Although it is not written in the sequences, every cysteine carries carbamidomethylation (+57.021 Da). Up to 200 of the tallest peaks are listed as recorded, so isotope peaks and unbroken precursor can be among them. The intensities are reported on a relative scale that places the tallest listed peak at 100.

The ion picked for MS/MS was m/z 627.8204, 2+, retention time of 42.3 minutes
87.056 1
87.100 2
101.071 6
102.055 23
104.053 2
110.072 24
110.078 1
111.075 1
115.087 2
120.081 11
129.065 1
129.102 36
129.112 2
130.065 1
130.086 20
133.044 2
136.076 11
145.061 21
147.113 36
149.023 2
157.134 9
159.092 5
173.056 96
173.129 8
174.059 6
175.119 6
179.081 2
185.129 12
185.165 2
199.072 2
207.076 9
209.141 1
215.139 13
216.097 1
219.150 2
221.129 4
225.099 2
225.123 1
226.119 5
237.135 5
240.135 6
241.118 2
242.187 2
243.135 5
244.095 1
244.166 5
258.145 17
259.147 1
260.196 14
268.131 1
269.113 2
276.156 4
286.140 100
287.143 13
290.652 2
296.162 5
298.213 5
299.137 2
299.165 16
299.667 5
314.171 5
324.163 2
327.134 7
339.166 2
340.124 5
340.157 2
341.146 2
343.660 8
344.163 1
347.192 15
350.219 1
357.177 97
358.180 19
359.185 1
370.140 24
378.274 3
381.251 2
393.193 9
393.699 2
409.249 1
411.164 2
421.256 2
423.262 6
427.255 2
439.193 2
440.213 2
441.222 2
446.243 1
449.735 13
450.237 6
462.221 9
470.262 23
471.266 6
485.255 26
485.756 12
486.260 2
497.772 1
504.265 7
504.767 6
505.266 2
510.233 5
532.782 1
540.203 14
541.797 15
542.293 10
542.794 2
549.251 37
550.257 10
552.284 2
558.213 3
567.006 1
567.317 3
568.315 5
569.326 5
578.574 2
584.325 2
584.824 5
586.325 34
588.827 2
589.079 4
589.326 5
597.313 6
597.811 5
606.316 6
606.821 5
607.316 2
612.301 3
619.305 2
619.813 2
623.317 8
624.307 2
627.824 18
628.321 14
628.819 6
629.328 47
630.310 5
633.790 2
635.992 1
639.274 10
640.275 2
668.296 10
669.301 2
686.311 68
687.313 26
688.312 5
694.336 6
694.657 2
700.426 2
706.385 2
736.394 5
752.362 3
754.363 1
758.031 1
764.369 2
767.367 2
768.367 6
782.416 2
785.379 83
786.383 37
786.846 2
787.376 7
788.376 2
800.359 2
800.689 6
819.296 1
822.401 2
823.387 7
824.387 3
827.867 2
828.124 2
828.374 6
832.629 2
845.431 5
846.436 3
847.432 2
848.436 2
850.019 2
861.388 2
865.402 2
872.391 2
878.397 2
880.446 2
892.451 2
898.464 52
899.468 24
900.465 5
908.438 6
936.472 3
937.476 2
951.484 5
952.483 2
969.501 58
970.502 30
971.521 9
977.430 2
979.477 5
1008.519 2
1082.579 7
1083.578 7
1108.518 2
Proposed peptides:
1) (+43.01)-EIAIVHSDAEK (very strong, 99%)
Mods: carbamylation on the N-terminus
Molecular formula: C53H87N15O20
Mass error: +0.8 ppm
Protein: Pinin (PNN, Q9H307)
Taxon: Homo sapiens
Neutral mass: 1253.626 Da
Ions assigned: 102.055 Imm-E, 110.072 Imm-H, 111.075 Imm-H isotope, 129.102 y1-18, 130.086 y1-17, 145.061 a1, 147.113 y1, 157.134 int. IA-28, 173.056 b1, 174.059 b1 isotope, 185.129 int. IA, 209.141 int. VH-28, 225.099 int. HS, 237.135 int. VH, 258.145 a2, 259.147 a2 isotope, 268.131 b2-18, 276.156 y2, 286.140 b2, 287.143 b2 isotope, 298.213 int. IAI, 339.166 b3-18, 340.124 int. HSD, 343.660 y6^2+, 344.163 y6^2+ isotope, 347.192 y3, 350.219 int. IVH, 357.177 b3, 358.180 b3 isotope, 359.185 b3 2nd isotope, 393.193 y7^2+, 393.699 y7^2+ isotope, 411.164 int. HSDA, 421.256 int. AIVH, 439.193 int. VHSD, 441.222 y8-17^2+, 449.735 y8^2+, 450.237 y8^2+ isotope, 462.221 y4, 470.262 b4, 471.266 b4 isotope, 485.255 y9^2+, 485.756 y9^2+ isotope, 486.260 y9^2+ 2nd isotope, 541.797 y10^2+, 542.293 y10^2+ isotope, 542.794 y10^2+ 2nd isotope, 549.251 y5, 550.257 y5 isotope, 569.326 b5, 619.305 prec-17^2+, 627.824 prec^2+, 628.321 prec^2+ isotope, 628.819 prec^2+ 2nd isotope, 668.296 y6-18, 669.301 y6-18 isotope, 686.311 y6, 687.313 y6 isotope, 688.312 y6 2nd isotope, 706.385 b6, 767.367 y7-18, 785.379 y7, 786.383 y7 isotope, 880.446 y8-18, 898.464 y8, 899.468 y8 isotope, 900.465 y8 2nd isotope, 951.484 y9-18, 952.483 y9-18 isotope, 969.501 y9, 970.502 y9 isotope, 979.477 b9, 1082.579 y10, 1083.578 y10 isotope, 1108.518 b10

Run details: Derived from Homo sapiens. Sample details: strain: U2OS; treatment: hydroxyurea; time: 24 h; extract: His10-SUMO-2 conjugate purification (denaturing). The protein sample was treated with trypsin for digestion. MS/MS fragmentation: HCD.